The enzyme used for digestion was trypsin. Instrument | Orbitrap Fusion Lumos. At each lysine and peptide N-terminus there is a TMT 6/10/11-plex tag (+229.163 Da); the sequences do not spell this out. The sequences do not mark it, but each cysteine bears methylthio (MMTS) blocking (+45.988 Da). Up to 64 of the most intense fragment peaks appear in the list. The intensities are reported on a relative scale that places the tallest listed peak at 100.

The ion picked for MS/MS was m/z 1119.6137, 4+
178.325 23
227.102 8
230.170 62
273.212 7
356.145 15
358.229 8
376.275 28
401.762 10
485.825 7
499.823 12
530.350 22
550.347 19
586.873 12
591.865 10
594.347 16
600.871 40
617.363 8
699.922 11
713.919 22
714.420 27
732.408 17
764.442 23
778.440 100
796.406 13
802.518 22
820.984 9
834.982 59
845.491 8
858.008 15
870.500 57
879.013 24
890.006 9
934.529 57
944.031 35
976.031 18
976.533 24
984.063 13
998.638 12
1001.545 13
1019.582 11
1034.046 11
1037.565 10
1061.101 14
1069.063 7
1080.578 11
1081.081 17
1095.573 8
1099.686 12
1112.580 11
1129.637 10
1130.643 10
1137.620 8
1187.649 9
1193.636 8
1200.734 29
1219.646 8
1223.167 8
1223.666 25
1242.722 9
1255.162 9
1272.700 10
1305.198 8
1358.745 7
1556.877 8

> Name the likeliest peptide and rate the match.
QSKPVTTPEEIAQVATISAN[+0.9840]GDKDIGNIISDAM[+15.9949]K
Confidence in the match: highly likely

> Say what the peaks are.
778.440 b10 2+, 230.170 intact tag, 834.982 b11 2+, 870.500 b12 2+, 934.529 b13 2+, 600.871 b7 2+, 944.031 y14-CH4SO 2+, 1200.734 b7, 376.275 y1, 714.420 b9 2+ isotope, 976.533 y14 2+ isotope, 713.919 b9 2+, 802.518 b3, 530.350 y3-CH4SO, 550.347 b6 2+, 976.031 y14 2+, 732.408 y5-CH4SO, 1081.081 y17-CH4SO 2+ isotope, 594.347 y3, 858.008 y12-CH4SO 2+, 356.145 internal-PEE, 1061.101 b16-H2O 2+, 984.063 b14 2+, 796.406 y5, 998.638 b5, 499.823 b5 2+, 1099.686 b6, 1080.578 y17-CH4SO 2+, 1019.582 b15 2+, 1112.580 y17 2+, 591.865 b7-H2O 2+, 401.762 b3 2+, 1130.643 y9-CH4SO isotope, 1129.637 y9-CH4SO, 1242.722 y10-CH4SO, 890.006 y12 2+, 1187.649 y19-CH4SO 2+, 1255.162 y20 2+, 358.229 b1, 1219.646 y19 2+, 1223.167 y20-CH4SO 2+, 227.102 internal-PE, 845.491 y6-CH4SO, 1193.636 y9, 1069.063 y16 2+

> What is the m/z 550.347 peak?
m/z 550.347 represents b6 2+, namely the first 6 residues (QSKPVT), charge 2+.